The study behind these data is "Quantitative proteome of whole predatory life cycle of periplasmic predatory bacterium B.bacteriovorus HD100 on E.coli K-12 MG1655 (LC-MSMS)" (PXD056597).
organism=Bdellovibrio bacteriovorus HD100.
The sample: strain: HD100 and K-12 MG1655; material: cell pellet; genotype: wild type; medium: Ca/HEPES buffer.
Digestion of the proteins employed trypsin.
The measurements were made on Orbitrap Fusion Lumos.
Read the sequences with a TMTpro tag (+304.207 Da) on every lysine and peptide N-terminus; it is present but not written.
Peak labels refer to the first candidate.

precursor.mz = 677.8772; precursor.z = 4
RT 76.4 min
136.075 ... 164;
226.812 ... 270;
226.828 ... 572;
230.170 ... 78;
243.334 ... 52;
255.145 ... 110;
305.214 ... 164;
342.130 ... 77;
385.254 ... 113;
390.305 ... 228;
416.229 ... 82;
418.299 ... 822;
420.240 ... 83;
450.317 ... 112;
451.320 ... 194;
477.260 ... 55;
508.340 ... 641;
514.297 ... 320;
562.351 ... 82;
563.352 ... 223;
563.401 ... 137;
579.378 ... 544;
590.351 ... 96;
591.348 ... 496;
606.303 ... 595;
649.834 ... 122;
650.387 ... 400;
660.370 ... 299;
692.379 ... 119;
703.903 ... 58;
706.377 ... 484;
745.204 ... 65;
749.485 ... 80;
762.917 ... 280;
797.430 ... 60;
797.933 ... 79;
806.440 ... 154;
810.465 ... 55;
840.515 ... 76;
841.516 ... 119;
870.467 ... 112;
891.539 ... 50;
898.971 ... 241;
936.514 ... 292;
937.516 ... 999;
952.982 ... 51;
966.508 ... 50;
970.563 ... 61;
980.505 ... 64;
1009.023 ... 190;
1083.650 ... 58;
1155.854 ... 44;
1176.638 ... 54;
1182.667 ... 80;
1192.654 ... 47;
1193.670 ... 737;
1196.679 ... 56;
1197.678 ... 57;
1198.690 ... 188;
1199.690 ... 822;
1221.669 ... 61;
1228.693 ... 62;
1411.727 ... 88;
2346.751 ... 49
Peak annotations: 451.320 = y1 +K, 508.340 = y2 +G, 579.378 = y3 +A, 749.485 = y5 +GL, 606.303 = b3 +GED, 649.834 = b9++, 1411.727 = b10 +L, 706.377 = b10++, 762.917 = b11++ +I, 806.440 = b12++ +S, 870.467 = b13++ +Q, 898.971 = b14++ +G, 980.505 = b15++ +Y, 1009.023 = b16++ +G, 562.351 = y3-NH3, 797.430 = b12-H2O++, 797.933 = b12-NH3++, 342.130 = int(EDP), 136.075 = imm(Y), 305.214 = cleaved tag
Candidates:
- GEDPPRVDQLISQGYGLAGK [0.99]
Formula: C107[13C]14H196N28[15N]4O37 | Theoretical neutral mass: 2707.4790 Da | Matched intensity: 33% | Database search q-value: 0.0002 | Species: Bdellovibrio bacteriovorus | Precursor neutral mass: 2707.480 Da | Order not fixed by the main ion series: G1-D3, P4-Q9